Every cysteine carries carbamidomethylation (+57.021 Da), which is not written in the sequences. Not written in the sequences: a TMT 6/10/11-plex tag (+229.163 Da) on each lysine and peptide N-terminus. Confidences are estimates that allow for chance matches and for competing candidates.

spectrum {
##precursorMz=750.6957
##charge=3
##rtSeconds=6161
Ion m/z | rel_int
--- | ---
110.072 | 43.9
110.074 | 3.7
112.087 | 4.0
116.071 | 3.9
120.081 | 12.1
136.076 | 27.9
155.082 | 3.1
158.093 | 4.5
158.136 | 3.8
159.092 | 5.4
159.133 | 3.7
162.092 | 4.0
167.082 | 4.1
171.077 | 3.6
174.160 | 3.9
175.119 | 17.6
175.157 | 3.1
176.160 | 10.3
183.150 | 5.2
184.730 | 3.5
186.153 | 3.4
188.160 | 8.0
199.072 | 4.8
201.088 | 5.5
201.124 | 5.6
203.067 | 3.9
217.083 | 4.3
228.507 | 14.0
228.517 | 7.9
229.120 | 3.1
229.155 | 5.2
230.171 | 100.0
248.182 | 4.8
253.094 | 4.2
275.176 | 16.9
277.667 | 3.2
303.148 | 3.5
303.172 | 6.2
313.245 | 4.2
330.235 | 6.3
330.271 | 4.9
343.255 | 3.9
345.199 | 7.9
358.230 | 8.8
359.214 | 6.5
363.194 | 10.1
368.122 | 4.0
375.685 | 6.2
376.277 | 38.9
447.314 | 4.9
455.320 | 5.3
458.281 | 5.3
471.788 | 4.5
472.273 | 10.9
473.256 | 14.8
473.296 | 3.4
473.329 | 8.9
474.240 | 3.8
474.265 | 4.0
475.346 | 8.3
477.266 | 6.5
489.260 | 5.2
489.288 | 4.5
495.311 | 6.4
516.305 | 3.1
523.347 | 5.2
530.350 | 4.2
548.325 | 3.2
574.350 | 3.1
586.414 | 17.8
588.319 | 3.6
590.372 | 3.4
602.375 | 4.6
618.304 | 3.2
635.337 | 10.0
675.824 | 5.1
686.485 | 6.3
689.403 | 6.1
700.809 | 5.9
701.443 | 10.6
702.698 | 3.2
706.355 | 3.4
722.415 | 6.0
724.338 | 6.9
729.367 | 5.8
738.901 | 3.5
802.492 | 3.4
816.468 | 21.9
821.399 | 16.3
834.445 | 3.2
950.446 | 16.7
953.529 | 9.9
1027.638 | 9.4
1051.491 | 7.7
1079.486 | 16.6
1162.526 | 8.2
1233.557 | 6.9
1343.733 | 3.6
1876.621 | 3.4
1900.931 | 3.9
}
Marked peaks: 229.155 y2 +PL, 586.414 y3 +K, 701.443 y4 +D, 816.468 y5 +D, 953.529 y6 +H, 477.266 y6++, 358.230 b2 +GA, 472.273 b3 +N, 635.337 b4 +Y, 821.399 b6 +DA, 950.446 b7 +E, 1079.486 b8 +E, 618.304 b4-NH3, 1162.526 b9-CH4SO, 1233.557 b10-CH4SO, 1051.491 b15-NH3++, 330.235 a2, 729.367 prec-CH4SO+++, 368.122 internal HDD, 588.319 internal DDK, 110.072 imm H, 136.076 imm Y, 230.171 intact tag
Top hit: GANYDAEEM(+15.99)AHDDKPL 99%
PTMs: oxidation on M9 | Error: -1.0 ppm | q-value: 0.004 | Observed mass: 2249.065 Da | Termini: one end was not made by the enzyme

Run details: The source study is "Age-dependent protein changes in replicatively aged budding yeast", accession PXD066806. Sample origin: Saccharomyces cerevisiae. Enzyme: trypsin. Data acquired on Q Exactive.